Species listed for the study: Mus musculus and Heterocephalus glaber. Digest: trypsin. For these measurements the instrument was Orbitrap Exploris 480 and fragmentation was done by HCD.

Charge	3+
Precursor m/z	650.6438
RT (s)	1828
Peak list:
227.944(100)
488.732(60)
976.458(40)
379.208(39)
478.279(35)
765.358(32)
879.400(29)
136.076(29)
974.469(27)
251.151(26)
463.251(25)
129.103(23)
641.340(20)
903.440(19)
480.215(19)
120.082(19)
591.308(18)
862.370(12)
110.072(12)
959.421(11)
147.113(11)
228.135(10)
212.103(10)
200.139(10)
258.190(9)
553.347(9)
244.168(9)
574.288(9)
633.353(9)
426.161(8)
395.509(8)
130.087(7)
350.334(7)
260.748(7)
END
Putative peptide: LHQVYFDAPNC[Propionamide]QGGTTK (90%)
PTMs: propionamide on C11 | Error: -0.3 ppm | Intensity explained: 77% | Bond coverage: 11 of 16 | Neutral mass: 1948.910 Da | Order not fixed by the main ion series: L1-H2, F6-D7, G13-T16
Annotation:
m/z 147.11: y1
m/z 463.25: y5
m/z 591.31: y6
m/z 765.36: y7
m/z 879.40: y8
m/z 976.46: y9
m/z 488.73: y9++
m/z 251.15: b2
m/z 379.21: b3
m/z 478.28: b4
m/z 641.34: b5
m/z 903.44: b7
m/z 974.47: b8
m/z 129.10: y1-H2O
m/z 130.09: y1-NH3
m/z 574.29: y6-NH3
m/z 862.37: y8-NH3
m/z 959.42: y9-NH3
m/z 480.22: y9-NH3++
m/z 200.14: internal QV-CO
m/z 212.10: internal PN
m/z 228.14: internal QV
m/z 110.07: imm(H)
m/z 120.08: imm(F)
m/z 136.08: imm(Y)